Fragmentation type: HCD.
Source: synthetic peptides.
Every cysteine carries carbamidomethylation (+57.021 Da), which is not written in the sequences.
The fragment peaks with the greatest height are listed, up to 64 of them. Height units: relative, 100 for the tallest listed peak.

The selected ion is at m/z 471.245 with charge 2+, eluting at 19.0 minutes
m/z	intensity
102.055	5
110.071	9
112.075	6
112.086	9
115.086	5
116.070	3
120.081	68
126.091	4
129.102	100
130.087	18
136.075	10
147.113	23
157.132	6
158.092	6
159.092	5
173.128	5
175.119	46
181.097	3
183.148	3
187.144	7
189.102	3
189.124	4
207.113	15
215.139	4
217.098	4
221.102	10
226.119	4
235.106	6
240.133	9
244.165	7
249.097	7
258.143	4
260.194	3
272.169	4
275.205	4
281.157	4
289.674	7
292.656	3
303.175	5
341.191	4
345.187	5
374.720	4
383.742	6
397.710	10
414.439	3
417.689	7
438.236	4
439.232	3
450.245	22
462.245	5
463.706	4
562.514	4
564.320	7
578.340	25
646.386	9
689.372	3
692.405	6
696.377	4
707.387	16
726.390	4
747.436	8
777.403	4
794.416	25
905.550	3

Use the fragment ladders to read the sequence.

Precursor neutral mass is 940.475 Da (m/z 471.245, charge state 2+).

We read the y series from the C-terminus, starting from water plus a proton (19.018):
y1 175.119: +156.101 = R
y2 303.175: +128.056 = Q
y3 450.245: +147.070 = F
y4 578.340: +128.095 = K
y5 707.387: +129.047 = E
y6 794.416: +87.029 = S
Mass difference, last y ion to MH+: 147.07 = F

Answer: the peptide is FSEKFQR, with calculated mass 940.477 Da.

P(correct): 0.99
Explained peaks: 102.055: imm. E, 112.086: imm. R-NH3, 120.081: imm. F, 158.092: y1-NH3, 175.119: y1, 207.113: a2, 217.098: b2-H2O, 235.106: b2, 240.133: internal-EK-H2O, 258.143: internal-EK, 281.157: y4-NH3++, 289.674: y4++, 303.175: y2, 345.187: y5-H2O++, 397.710: y6++, 450.245: y3, 462.245: parent-H2O++, 578.340: y4, 689.372: y5-H2O, 707.387: y5, 794.416: y6